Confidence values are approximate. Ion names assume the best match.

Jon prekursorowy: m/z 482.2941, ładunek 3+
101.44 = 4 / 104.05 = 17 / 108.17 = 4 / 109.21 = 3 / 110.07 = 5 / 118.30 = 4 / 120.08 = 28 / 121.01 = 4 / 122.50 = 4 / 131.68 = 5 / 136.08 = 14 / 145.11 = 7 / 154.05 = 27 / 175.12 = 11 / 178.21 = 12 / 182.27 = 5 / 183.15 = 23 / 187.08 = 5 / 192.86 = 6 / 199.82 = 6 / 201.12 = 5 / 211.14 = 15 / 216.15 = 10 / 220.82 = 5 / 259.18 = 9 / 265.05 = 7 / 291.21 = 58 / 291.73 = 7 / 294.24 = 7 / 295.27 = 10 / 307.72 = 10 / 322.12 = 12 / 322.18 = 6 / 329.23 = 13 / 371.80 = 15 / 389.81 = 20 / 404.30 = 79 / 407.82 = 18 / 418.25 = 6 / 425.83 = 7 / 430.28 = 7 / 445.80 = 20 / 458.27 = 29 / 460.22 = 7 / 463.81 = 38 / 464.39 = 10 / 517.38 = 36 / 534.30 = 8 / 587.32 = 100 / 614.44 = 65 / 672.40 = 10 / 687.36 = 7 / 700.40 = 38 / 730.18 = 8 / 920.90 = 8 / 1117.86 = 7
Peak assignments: 104.05 imm. M, 183.15 internal PL-CO, 211.14 internal PL, 216.15 b1, 291.21 y1, 307.72 y4++, 329.23 b2, 404.30 y2, 430.28 a3, 458.27 b3, 517.38 y3, 587.32 b4, 614.44 y4, 672.40 a5, 700.40 b5
Match: [iTRAQ4plex]-ALEELMPLLK[iTRAQ4plex]
Chance of being right: 0.99
Other contenders: none
Modified residues: an iTRAQ 4-plex tag on the N-terminus and an iTRAQ 4-plex tag on K10
Elemental formula: C61[13C]6H117N13[15N]2O17S
Calculated mass: 1443.8615 Da
Error: -0.7 ppm
Matched intensity: 56%
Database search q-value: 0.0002
Organism: Mus musculus

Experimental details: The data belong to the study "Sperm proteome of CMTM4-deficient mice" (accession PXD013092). The sample material stems from Mus musculus. Sample conditions: material: sperm; itraq mix: Cmtm4 knockout and wild type. The sample was digested using trypsin. Acquired on Q Exactive.